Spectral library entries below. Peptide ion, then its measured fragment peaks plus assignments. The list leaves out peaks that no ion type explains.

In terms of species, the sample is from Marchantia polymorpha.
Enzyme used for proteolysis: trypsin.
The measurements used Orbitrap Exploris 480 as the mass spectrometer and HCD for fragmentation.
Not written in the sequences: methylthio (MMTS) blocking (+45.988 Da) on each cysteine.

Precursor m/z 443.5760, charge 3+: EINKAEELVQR
m=402.24;h=999 (y3)
m=303.18;h=632 (y2)
m=515.33;h=560 (y4)
m=215.14;h=437 (a2)
m=175.12;h=400 (y1)
m=644.37;h=358 (y5)
m=844.45;h=357 (y7)
m=538.30;h=251 (b5-H2O)
m=773.42;h=238 (y6)
m=667.34;h=208 (b6-H2O)
m=286.15;h=177 (y2-NH3)
m=796.38;h=111 (b7-H2O)
m=225.12;h=103 (b2-H2O)
m=243.15;h=101 (internal NK)
m=755.41;h=89 (y6-H2O)
m=228.13;h=85 (internal IN)
m=339.17;h=80 (b3-H2O)
m=467.26;h=77 (b4-H2O)
m=626.36;h=68 (y5-H2O)
m=486.78;h=68 (y8(2+))
m=201.09;h=63 (internal AE)
Assignment confidence: 99%

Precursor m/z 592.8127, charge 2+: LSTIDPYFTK
m=655.34;h=999 (y5)
m=770.37;h=348 (y6)
m=136.08;h=342 (immonium Y)
m=283.14;h=332 (internal YF-CO)
m=120.08;h=292 (immonium F)
m=173.13;h=280 (a2)
m=187.14;h=268 (internal TI-CO)
m=395.23;h=203 (y3)
m=311.14;h=202 (internal YF)
m=284.16;h=200 (b3-H2O)
m=201.12;h=171 (b2)
m=1071.53;h=158 (y9)
m=883.45;h=133 (y7)
m=984.50;h=124 (y8)
m=129.10;h=120 (y1-H2O)
m=147.11;h=120 (y1)
m=248.16;h=118 (y2)
m=261.12;h=118 (internal PY)
m=183.11;h=100 (b2-H2O)
m=408.19;h=91 (internal PYF)
m=233.13;h=73 (internal PY-CO)
m=376.15;h=72 (internal DPY)
m=215.14;h=72 (internal TI)
m=130.09;h=69 (y1-NH3)
Assignment confidence: 99%

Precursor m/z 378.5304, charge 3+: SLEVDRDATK
m=173.13;h=999 (a2)
m=129.10;h=230 (y1-H2O)
m=147.11;h=229 (y1)
m=130.09;h=226 (y1-NH3)
m=201.12;h=223 (b2)
m=467.23;h=166 (y8(2+))
m=458.23;h=136 (y8-H2O(2+))
m=705.35;h=107 (y6)
m=402.71;h=101 (y7(2+))
m=183.11;h=77 (b2-H2O)
m=248.16;h=65 (y2)
m=319.20;h=56 (y3)
m=804.42;h=51 (y7)
m=215.14;h=39 (internal LE-CO)
m=688.33;h=35 (y6-NH3)
m=590.32;h=32 (y5)
m=295.66;h=28 (y5(2+))
m=243.13;h=27 (internal LE)
m=523.78;h=24 (y9(2+))
m=933.46;h=24 (y8)
m=230.15;h=23 (y2-H2O)
m=486.23;h=23 (internal VDRD)
m=353.18;h=18 (y6(2+))
Assignment confidence: 99%

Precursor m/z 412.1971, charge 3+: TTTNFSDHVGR
m=670.33;h=999 (y6)
m=175.11;h=838 (a2)
m=468.27;h=735 (y4)
m=817.39;h=556 (y7)
m=331.21;h=554 (y3)
m=232.14;h=438 (y2)
m=120.08;h=421 (immonium F)
m=203.10;h=376 (b2)
m=234.64;h=370 (y4(2+))
m=409.20;h=297 (y7(2+))
m=185.09;h=277 (b2-H2O)
m=175.12;h=249 (y1)
m=931.43;h=233 (y8)
Assignment confidence: 99%

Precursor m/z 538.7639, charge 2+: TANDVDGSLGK
m=145.10;h=999 (a2)
m=173.09;h=388 (b2)
m=576.30;h=348 (y6)
m=904.44;h=346 (y9)
m=461.27;h=232 (y5)
m=204.13;h=214 (y2)
m=790.39;h=189 (y8)
m=675.37;h=185 (y7)
m=230.08;h=114 (internal ND)
m=317.22;h=100 (y3)
m=129.10;h=96 (y1-H2O)
m=529.76;h=89 (p-H2O(2+))
m=887.41;h=88 (y9-NH3)
m=147.11;h=79 (y1)
m=975.47;h=63 (y10)
m=186.12;h=58 (y2-H2O)
m=130.09;h=54 (y1-NH3)
m=404.25;h=53 (y4)
m=329.15;h=51 (internal NDV)
m=958.45;h=47 (y10-NH3)
m=301.11;h=46 (internal AND)
m=402.16;h=43 (b4)
m=260.09;h=42 (internal DGS)
m=186.09;h=42 (internal AN)
m=202.08;h=41 (internal ND-CO)
m=558.29;h=37 (y6-H2O)
m=187.11;h=36 (y2-NH3)
m=287.13;h=32 (b3)
Assignment confidence: 99%